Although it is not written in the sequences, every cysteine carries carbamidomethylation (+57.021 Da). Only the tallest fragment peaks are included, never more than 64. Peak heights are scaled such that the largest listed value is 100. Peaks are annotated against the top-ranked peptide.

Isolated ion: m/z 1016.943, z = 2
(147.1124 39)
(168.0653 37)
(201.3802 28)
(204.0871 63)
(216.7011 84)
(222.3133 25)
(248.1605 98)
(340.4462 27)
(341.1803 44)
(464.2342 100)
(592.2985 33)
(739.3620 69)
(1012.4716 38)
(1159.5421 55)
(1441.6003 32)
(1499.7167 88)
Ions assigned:
147.1124 → y1 +K
248.1605 → y2 +T
464.2342 → y4 +SE
592.2985 → y5 +Q
739.3620 → y6 +F
1012.4716 → y8 +CL
1159.5421 → y9 +F
1499.7167 → y12 +PDK
1441.6003 → b12
341.1803 → int. PDK
Proposed peptides:
1. NGSDCPDKFCLFQSETK, very strong
Theoretical neutral mass: 2031.8666 Da | Intensity explained: 69% | Bonds covered: 8 of 16 | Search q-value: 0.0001 | From protein: Lactotransferrin (LTF, P02788) | Location: 642-658 | Taxon: Homo sapiens | Observed mass: 2031.871 Da | Stretches of unproven order: N1-C5, P6-K8, C10-L11, S14-E15

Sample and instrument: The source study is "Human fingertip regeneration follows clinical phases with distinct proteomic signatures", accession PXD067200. The biological source of the sample is Homo sapiens. The sample: material: wound fluid; clinical group: fingertip amputation wound; treatment: silicone finger cap. The proteins underwent trypsin digestion. MS instrument: Q Exactive HF.